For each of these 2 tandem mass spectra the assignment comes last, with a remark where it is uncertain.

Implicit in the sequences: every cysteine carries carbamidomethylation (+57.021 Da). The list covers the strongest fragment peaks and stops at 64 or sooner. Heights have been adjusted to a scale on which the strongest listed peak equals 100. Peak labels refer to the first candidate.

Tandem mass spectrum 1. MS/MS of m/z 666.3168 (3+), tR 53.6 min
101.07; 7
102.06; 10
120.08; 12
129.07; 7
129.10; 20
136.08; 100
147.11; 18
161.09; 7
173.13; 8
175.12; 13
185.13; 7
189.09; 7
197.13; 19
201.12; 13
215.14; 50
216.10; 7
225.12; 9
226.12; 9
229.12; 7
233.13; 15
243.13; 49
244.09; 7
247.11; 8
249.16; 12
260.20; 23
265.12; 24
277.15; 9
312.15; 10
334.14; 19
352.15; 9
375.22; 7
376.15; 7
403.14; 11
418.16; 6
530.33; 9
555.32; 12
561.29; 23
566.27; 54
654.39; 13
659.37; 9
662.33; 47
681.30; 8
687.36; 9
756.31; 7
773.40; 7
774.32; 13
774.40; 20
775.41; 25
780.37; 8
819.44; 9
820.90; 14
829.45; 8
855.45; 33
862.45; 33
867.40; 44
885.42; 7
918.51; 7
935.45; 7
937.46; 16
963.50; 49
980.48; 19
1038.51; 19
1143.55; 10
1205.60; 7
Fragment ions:
ion	m/z
y1 +K	147.11
y2 +I	260.20
y3 +D	375.22
y5 +GE	561.29
y6 +T	662.33
y8 +SL	862.45
y9 +T	963.50
b2 +Q[Deamidated]L	243.13
b7	774.32
y1-H2O	129.10
y11-H2O	1205.60
b2-H2O	225.12
b3-H2O	312.15
b7-H2O	756.31
a1	102.06
a2	215.14
int(TS-CO)	161.09
int(LS-CO)	173.13
int(TS)	189.09
int(LS)	201.12
int(SQ)	216.10
int(DI)	229.12
int(QD)	244.09
int(YT-H2O)	247.11
int(YT)	265.12
int(YTS-H2O)	334.14
int(YTS)	352.15
int(TGED)	403.14
int(SSQD)	418.16
Imm-Q	101.07
Imm-Y	136.08
Sequences that fit:
  Q[Deamidated]LSSQDNPYTSLTGEDIK - moderate
  QLSSQDN[Deamidated]PYTSLTGEDIK - very weak
  QLSSQ[Deamidated]DNPYTSLTGEDIK - very weak
Neutral mass: 1995.929 Da

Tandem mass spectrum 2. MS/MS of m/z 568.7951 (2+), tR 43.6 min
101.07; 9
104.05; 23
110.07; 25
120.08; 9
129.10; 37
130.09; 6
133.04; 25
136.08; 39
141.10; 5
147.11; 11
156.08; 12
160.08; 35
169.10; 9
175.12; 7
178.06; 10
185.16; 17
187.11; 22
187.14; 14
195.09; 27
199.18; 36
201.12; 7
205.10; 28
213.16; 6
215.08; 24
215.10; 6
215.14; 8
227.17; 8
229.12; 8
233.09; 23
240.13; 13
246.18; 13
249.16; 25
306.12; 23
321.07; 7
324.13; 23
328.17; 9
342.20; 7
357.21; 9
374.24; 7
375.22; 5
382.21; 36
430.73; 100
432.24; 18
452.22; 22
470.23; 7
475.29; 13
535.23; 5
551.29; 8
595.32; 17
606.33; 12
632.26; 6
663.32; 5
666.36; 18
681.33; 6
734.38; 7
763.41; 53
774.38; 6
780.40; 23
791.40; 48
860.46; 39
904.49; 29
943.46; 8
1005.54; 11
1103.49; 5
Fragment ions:
ion	m/z
y1 +K	147.11
y3 +NI	374.24
y4 +T	475.29
y5 +M	606.33
y6 +Q	734.38
y7 +G	791.40
y8 +L	904.49
y9 +T	1005.54
b2 +MT	233.09
y1-H2O	129.10
y1-NH3	130.09
y3-NH3	357.21
y7-NH3	774.38
b2-H2O	215.08
b3-H2O	328.17
a2	205.10
Imm-Q	101.07
Imm-M	104.05
Sequences that fit:
  MTLGQMTNIK - moderate
Neutral mass: 1135.576 Da

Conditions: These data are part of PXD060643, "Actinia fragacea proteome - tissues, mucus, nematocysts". The biological material was derived from Actinia fragacea. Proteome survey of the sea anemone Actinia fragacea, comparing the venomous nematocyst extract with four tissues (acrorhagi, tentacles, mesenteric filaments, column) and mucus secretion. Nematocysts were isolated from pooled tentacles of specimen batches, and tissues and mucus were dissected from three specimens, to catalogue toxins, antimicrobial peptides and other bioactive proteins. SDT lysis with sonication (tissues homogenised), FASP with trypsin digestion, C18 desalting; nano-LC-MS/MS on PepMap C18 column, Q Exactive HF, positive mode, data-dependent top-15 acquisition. The sample: material: nematocysts; extract: SDT buffer protein extract, trypsin digest. Enzyme: trypsin. Analysis was carried out on Q Exactive HF.